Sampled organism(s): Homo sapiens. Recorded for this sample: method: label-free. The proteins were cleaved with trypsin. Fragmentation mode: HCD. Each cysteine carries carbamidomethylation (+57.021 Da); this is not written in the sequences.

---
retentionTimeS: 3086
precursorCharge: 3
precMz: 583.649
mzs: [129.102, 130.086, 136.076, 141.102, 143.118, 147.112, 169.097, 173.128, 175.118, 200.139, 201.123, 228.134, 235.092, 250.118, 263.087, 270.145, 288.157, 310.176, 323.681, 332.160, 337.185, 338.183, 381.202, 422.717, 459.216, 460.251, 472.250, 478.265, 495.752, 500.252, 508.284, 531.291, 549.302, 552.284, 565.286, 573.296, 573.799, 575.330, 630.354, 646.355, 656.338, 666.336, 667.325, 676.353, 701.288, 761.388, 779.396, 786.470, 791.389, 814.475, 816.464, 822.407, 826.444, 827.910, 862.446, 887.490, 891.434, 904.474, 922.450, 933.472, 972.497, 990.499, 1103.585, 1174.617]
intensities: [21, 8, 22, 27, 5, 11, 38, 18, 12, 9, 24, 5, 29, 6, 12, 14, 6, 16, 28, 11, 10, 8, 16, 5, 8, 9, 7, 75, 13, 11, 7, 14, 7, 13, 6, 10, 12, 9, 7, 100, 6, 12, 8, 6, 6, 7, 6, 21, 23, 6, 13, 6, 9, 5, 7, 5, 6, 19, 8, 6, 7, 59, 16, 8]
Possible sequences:
- PAVGLHGETAGIPAPAYK (almost certain, 99%)
Formula: C80H125N21O23 | Calculated monoisotopic mass: 1747.9257 Da | Cleavages seen: 13 of 17 | Protein match: Transcription termination factor 1 (TTF1, Q15361) | Protein's organism: Homo sapiens
Identified fragments: [(129.102, "y_1-H2O"), (130.086, "y_1-NH3"), (136.076, "imm(Y)"), (141.102, "a_2"), (147.112, "y_1"), (169.097, "b_2"), (228.134, "internal AVG"), (310.176, "y_2"), (323.681, "y_6^2"), (332.160, "internal PAY"), (337.185, "internal PAPA"), (381.202, "b_8^2"), (422.717, "b_9-H2O^2"), (478.265, "y_4"), (495.752, "b_11^2"), (500.252, "internal PAPAY"), (549.302, "y_5"), (575.330, "b_6"), (646.355, "y_6"), (656.338, "y_13^2"), (761.388, "b_8"), (816.464, "y_8"), (826.444, "y_17^2"), (862.446, "b_9"), (887.490, "y_9"), (933.472, "b_10"), (972.497, "b_11-H2O"), (990.499, "b_11"), (1103.585, "b_12"), (1174.617, "y_12")]